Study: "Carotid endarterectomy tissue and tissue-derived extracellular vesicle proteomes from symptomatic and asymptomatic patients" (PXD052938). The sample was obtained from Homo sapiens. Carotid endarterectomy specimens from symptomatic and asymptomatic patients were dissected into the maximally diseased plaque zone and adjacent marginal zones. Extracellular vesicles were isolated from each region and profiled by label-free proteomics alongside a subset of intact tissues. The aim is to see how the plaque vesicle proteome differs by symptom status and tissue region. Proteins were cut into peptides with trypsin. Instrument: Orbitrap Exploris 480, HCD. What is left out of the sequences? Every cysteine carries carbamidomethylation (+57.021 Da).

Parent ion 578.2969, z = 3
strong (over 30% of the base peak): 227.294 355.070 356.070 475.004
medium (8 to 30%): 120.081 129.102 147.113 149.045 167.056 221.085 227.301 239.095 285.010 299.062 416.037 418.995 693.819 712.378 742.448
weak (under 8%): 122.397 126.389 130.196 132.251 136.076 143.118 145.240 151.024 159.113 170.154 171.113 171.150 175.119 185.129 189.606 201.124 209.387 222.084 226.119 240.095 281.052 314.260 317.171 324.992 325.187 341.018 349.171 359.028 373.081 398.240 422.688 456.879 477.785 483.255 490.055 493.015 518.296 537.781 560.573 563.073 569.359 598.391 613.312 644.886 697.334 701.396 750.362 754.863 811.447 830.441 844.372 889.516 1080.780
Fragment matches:
m/z 120.081: imm F
m/z 129.102: y1-H2O
m/z 147.113: y1
m/z 185.129: b2
m/z 349.171: b6++
m/z 422.688: b7++
m/z 598.391: y5
m/z 697.334: b6
m/z 742.448: y7
m/z 844.372: b7
m/z 889.516: y8
Possible sequences:
  AIHDLM[Oxidation]M[Oxidation]FSGPQILK - strong
Modified residues: oxidation on M6 and oxidation on M7
Theoretical neutral mass: 1731.8688 Da
Precursor mass error: +0.0 ppm
Matched intensity: 13%
Bond coverage: 6 of 14
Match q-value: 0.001
Neutral mass: 1731.869 Da